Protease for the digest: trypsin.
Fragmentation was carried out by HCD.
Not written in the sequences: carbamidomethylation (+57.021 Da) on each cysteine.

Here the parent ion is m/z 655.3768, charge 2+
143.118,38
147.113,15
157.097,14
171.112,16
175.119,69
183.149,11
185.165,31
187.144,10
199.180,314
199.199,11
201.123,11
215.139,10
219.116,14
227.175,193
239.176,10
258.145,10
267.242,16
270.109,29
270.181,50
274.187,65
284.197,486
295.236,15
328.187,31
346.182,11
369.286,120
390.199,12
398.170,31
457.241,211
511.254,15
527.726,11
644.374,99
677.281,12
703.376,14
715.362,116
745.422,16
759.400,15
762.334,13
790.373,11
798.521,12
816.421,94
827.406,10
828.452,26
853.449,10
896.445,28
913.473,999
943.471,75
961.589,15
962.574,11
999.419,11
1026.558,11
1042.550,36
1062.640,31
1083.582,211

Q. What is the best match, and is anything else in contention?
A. {"LIGLPGDQIEVR": 0.99}

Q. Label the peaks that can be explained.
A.
IG-CO internal 143.118
IG internal 171.112
y1 175.119
a2 199.180
b2 227.175
PGD internal 270.109
y2 274.187
b3 284.197
PGDQ internal 398.170
y8++ 457.241
PGDQI internal 511.254
y5 644.374
y6 759.400
y7 816.421
y8-NH3 896.445
y8 913.473
y9 1026.558
y10 1083.582
Probable co-eluting peptide: GVLVDIPDDIQK, 2+, precursor 656.36. Ions: y1 147.113, b2 157.097, b3 270.181, y6 715.362, y7 828.452, y8 943.471